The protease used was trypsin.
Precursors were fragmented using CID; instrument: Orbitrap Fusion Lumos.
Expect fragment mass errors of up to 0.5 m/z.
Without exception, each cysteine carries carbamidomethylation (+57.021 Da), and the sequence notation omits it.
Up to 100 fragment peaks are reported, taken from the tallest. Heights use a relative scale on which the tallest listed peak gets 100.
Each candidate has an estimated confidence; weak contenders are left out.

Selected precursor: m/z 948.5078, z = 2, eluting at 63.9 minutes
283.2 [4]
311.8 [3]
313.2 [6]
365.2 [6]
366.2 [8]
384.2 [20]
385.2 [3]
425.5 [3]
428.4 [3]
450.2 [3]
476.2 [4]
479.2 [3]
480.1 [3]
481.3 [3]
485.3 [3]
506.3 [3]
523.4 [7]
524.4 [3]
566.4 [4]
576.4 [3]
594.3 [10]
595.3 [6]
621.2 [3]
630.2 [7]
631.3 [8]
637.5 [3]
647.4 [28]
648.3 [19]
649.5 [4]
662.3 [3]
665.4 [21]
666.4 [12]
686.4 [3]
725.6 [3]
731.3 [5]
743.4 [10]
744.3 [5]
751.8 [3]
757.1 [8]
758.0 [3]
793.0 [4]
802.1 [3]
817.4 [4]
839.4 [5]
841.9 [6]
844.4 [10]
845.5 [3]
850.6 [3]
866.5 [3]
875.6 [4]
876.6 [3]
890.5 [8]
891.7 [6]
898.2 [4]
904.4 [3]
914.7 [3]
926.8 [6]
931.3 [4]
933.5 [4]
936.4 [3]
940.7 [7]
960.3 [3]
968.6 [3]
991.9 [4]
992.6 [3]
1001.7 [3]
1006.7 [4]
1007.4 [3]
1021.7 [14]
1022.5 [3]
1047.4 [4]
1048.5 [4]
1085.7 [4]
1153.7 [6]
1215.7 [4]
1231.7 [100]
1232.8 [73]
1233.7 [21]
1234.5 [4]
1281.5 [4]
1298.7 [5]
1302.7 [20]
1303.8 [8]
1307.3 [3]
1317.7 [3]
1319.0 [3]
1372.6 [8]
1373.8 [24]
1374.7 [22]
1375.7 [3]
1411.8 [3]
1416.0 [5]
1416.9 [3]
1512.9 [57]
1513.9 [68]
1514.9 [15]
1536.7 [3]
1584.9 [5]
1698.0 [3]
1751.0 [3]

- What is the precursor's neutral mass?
  Mass (neutral) 1895.001 Da, computed as (m/z − 1.00728) × 2.

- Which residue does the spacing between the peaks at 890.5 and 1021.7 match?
  Between the peaks lies a gap of 131.2, matching methionine (M), for which the residue mass is 131.0.

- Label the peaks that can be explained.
  - 428.4: y4
- 485.3: y5 +G
- 686.4: y8 +GGS
- 743.4: y9 +G
- 890.5: y10 +F
- 1021.7: y11 +M
- 1231.7: y13 +PI
- 1302.7: y14 +A
- 1512.9: y16 +PL
- 1698.0: y18 +NA
- 313.2: b3 +TPN
- 384.2: b4 +A
- 594.3: b6 +PL
- 665.4: b7 +A
- 875.6: b9 +PI
- 1006.7: b10 +M
- 1153.7: b11 +F
- 1411.8: b15
- 366.2: b4-H2O
- 576.4: b6-H2O
- 647.4: b7-H2O
- 566.4: a6
- 637.5: a7
- 385.2: b4 iso1
- 666.4: b7 iso1
- 744.3: y9 iso1
- 1022.5: y11 iso1
- 1232.8: y13 iso1
- 1303.8: y14 iso1

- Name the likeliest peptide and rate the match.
  #1 TPNAPLAPIMFGGGSGPALK	99%

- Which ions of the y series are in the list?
  y4, y5, y8, y9, y10, y11, y13, y14, y16 and y18.

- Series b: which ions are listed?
  b3, b4, b6, b7, b9, b10, b11 and b15.

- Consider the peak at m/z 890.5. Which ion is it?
  m/z 890.5 is identified as y10, representing the last 10 residues (FGGGSGPALK), charge 1+.